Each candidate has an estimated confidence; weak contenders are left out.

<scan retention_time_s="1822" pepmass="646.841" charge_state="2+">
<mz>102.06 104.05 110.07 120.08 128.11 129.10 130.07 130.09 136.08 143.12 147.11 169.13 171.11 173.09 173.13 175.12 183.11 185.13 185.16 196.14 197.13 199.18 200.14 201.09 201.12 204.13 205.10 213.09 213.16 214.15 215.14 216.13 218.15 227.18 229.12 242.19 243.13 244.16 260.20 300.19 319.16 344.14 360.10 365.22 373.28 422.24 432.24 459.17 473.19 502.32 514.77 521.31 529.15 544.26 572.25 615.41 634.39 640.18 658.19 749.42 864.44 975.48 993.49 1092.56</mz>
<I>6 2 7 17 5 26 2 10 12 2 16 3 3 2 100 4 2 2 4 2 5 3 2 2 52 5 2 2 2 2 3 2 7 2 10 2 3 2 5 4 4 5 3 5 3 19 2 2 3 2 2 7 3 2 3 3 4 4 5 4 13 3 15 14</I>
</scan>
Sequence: SIVEDDLVGFAK (99%)
PTMs: none
Molecular formula: C58H93N13O20
Monoisotopic mass: 1291.6660 Da
Intensity explained: 76%
Bonds covered: 10 of 11
Taxon: Coprothermobacter proteolyticus
Observed mass: 1291.667 Da
Order taken from the database: S1-I2
Fragment matches:
147.11: y1 +K
218.15: y2 +A
365.22: y3 +F
422.24: y4 +G
521.31: y5 +V
634.39: y6 +L
749.42: y7 +D
864.44: y8 +D
993.49: y9 +E
1092.56: y10 +V
201.12: b2 +SI
300.19: b3 +V
544.26: b5 +ED
129.10: y1-H2O
130.09: y1-NH3
200.14: y2-H2O
975.48: y9-H2O
183.11: b2-H2O
173.13: a2
185.16: int IV-CO
205.10: int GF
213.16: int IV
229.12: int VE
344.14: int VED
360.10: int EDD
459.17: int VEDD
473.19: int EDDL
102.06: imm(E)
120.08: imm(F)

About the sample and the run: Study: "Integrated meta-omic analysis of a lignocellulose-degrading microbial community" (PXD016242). The proteins were cleaved with trypsin. Instrument = Q Exactive; fragmentation = HCD.